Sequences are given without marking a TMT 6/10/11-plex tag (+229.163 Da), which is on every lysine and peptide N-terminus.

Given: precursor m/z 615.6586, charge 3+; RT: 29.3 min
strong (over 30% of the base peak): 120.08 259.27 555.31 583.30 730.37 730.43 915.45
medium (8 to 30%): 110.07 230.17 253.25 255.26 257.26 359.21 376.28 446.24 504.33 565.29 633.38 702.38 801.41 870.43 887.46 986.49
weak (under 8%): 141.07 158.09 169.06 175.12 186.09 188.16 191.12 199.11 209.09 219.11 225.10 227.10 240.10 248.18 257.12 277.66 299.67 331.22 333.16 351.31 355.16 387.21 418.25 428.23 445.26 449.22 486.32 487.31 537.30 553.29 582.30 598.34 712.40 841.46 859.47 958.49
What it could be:
1) Q(deam)SHFANAEPEQK: 0.99
Formula: C75[13C]8H127N19[15N]2O26; Error: +3.8 ppm; Bond coverage: 11 of 11; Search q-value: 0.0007; Protein's organism: Pisum sativum; Measured neutral mass: 1843.954 Da
Fragment matches: 376.28 -> y1+ | 504.33 -> y2+ | 633.38 -> y3+ | 730.43 -> y4+ | 859.47 -> y5+ | 359.21 -> b1+ | 446.24 -> b2+ | 583.30 -> b3+ | 730.37 -> b4+ | 801.41 -> b5+ | 915.45 -> b6+ | 986.49 -> b7+ | 486.32 -> y2-H2O+ | 487.31 -> y2-NH3+ | 841.46 -> y5-H2O+ | 428.23 -> b2-H2O+ | 565.29 -> b3-H2O+ | 449.22 -> b6-H2O++ | 331.22 -> a1+ | 418.25 -> a2+ | 555.31 -> a3+ | 702.38 -> a4+ | 887.46 -> a6+ | 958.49 -> a7+ | 158.09 -> internal AN-CO | 186.09 -> internal AN | 191.12 -> internal FA-CO | 199.11 -> internal EP-CO | 209.09 -> internal EP-H2O | 219.11 -> internal FA | 225.10 -> internal SH | 227.10 -> internal EP | 257.12 -> internal ANA | 333.16 -> internal FAN | 355.16 -> internal PEQ | 110.07 -> H immonium | 120.08 -> F immonium | 230.17 -> whole tag

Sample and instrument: Species of origin: Lathyrus oleraceus subsp. oleraceus. Sample details: material: seed protein isolate. Proteolysis was carried out with trypsin. Measured on Q Exactive.